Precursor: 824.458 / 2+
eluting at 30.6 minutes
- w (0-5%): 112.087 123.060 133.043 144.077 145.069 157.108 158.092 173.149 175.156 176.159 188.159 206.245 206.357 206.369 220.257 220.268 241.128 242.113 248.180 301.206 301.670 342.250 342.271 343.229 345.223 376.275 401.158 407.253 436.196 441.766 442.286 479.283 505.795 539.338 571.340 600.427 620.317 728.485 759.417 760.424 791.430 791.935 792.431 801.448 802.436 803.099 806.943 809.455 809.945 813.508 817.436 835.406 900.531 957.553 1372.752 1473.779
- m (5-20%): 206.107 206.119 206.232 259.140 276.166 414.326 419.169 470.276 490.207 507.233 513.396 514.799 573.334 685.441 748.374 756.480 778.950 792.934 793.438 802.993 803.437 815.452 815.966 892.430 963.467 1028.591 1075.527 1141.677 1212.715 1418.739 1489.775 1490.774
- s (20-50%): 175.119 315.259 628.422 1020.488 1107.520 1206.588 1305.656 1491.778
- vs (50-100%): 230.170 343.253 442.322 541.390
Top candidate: [+229.1629]-LVVSGAGSGAIAC[+57.0215]TR
Match confidence: 99%
Alternative assignments: none
Matched intensity: 71%
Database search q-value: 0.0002
Fragment annotation: imm. R-17 112.087, imm. C(cam) 133.043, y1-18 157.108, y1-17 158.092, y1 175.119, cleaved tag 230.170, y2-17 259.140, y2 276.166, a1 315.259, b1 343.253, a2 414.326, y3-17 419.169, y3 436.196, b2 442.322, y4-17 490.207, y4 507.233, a3 513.396, b3 541.390, a4 600.427, y5 620.317, b4 628.422, b5 685.441, a6 728.485, y7 748.374, b6 756.480, b7 813.508, precursor-18^2 815.452, y8 835.406, y9 892.430, b8 900.531, b9 957.553, y10 963.467, y11 1020.488, b10 1028.591, y12 1107.520, b11 1141.677, y13 1206.588, b12 1212.715, y14 1305.656, b13 1372.752, b14 1473.779

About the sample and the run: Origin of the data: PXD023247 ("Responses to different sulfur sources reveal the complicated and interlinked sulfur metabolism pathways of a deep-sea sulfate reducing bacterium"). The analysed material came from Oceanidesulfovibrio marinus. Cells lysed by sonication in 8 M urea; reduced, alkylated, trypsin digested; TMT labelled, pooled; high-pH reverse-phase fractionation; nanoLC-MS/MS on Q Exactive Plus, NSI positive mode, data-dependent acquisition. Recorded for this sample: run type: fraction series; strain: CS1; material: cells. The proteins were cleaved with trypsin. Setup: Q Exactive Plus, HCD.